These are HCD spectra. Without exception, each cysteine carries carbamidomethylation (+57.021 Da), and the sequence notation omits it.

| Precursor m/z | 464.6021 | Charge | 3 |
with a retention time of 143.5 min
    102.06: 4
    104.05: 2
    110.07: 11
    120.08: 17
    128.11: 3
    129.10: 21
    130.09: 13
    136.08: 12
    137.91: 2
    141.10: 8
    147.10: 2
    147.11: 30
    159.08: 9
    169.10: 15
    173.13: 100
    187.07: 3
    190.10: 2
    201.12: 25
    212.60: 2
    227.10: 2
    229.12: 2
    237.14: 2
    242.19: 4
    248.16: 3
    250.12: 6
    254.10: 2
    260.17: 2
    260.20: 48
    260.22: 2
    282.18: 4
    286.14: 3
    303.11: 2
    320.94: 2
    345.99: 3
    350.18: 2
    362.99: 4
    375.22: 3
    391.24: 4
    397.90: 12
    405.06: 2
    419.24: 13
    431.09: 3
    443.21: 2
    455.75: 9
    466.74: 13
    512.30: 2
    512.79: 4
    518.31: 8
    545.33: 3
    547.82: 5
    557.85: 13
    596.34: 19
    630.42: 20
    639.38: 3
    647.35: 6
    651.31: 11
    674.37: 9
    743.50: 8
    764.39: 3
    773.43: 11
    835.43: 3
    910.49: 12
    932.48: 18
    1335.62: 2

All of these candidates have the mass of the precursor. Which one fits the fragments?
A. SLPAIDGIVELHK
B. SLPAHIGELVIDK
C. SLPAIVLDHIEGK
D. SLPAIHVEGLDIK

D, namely SLPAIHVEGLDIK. Matched b and y ions: 7 for A, 7 for B, 7 for C and 12 for D.

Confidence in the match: very strong
Ion assignments: 147.11 is y1, 260.20 is y2, 375.22 is y3, 545.33 is y5, 674.37 is y6, 773.43 is y7, 910.49 is y8, 455.75 is y8²⁺, 512.30 is y9²⁺, 547.82 is y10²⁺, 596.34 is y11²⁺, 397.90 is y11³⁺, 201.12 is b2, 129.10 is y1-H2O, 130.09 is y1-NH3, 242.19 is y2-H2O, 173.13 is a2, 141.10 is int(PA-CO), 159.08 is int(EG-CO), 169.10 is int(PA), 187.07 is int(EG), 229.12 is int(VE), 237.14 is int(HV), 282.18 is int(LPA), 286.14 is int(VEG), 419.24 is int(PAIH), 518.31 is int(PAIHV), 647.35 is int(PAIHVE), 102.06 is E immonium, 110.07 is H immonium